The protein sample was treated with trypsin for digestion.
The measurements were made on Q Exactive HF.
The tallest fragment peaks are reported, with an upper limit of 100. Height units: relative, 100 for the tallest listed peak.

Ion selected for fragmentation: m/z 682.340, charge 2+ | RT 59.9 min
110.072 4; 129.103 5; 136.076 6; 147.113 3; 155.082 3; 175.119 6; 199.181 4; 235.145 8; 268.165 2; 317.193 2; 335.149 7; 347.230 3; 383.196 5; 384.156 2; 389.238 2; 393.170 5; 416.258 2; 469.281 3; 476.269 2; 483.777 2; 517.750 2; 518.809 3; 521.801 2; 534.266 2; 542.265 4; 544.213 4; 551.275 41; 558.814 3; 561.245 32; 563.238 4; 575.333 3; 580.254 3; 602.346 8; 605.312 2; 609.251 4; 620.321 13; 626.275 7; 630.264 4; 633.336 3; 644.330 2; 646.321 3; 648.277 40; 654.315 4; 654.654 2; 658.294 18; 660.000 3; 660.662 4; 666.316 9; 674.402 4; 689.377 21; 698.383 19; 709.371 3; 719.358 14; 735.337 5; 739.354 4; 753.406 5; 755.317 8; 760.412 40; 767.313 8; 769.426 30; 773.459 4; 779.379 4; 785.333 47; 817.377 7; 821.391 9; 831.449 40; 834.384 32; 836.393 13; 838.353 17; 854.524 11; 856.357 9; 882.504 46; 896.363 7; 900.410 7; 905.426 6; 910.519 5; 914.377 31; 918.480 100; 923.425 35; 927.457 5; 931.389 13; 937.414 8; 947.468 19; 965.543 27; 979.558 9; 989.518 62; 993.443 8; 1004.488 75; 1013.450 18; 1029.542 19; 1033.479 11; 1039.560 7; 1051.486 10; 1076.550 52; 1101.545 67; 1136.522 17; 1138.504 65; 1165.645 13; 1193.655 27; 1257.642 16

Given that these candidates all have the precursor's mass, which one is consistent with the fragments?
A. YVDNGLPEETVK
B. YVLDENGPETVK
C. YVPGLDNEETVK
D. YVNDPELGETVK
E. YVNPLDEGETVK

The peptide is YVPGLDNEETVK (C).

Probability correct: 99%
Marked peaks: y1-18 129.103, immonium Y 136.076, y1 147.113, a2 235.145, y3 347.230, y4 476.269, y10-18^2 542.265, y10^2 551.275, y5 605.312, y6 719.358, y7 834.384, y8 947.468, y9 1004.488, y10 1101.545